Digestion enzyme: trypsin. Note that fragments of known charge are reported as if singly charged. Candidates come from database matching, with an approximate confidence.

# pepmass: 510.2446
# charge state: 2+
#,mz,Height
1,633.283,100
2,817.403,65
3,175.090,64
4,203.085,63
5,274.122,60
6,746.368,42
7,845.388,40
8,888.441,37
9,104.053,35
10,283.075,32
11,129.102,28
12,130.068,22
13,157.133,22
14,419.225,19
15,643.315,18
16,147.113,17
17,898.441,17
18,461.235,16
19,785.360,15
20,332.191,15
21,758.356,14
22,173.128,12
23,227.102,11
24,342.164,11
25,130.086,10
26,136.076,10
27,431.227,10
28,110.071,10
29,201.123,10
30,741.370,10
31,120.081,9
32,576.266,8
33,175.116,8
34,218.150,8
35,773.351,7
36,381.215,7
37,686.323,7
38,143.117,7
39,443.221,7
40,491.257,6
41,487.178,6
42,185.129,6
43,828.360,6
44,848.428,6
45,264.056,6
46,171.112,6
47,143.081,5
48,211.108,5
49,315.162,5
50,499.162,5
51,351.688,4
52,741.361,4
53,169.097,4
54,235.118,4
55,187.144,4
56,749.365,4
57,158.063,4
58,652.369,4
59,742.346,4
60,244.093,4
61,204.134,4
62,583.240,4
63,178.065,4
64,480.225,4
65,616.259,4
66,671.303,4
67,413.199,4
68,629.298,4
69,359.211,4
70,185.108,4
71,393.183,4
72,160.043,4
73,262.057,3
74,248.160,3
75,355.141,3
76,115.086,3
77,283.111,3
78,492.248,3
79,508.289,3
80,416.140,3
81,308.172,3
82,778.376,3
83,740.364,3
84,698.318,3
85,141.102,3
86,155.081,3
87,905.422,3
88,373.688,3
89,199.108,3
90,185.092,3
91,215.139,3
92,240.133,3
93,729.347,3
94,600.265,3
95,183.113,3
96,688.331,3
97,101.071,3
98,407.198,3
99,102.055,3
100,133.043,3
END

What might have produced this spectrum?
MAAIGDENAK
Assignment confidence: 0.99

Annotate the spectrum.
y_1: 147.113
y_2: 218.150
y_3: 332.191
y_4: 461.235
y_5: 576.266
y_6: 633.283
y_7: 746.368
y_7^2: 373.688
y_8: 817.403
y_9: 888.441
b_2: 203.085
b_3: 274.122
y_1-H2O: 129.102
y_1-NH3: 130.086
y_2-NH3: 201.123
y_3-NH3: 315.162
y_4-H2O: 443.221
y_6-NH3: 616.259
y_7-NH3: 729.347
a_2: 175.090
internal AA-CO: 115.086
internal AA: 143.081
internal IG-CO: 143.117
internal AI-CO: 157.133
internal IG: 171.112
internal AI: 185.129
internal EN: 244.093
internal GDEN: 416.140
immonium E: 102.055
immonium M: 104.053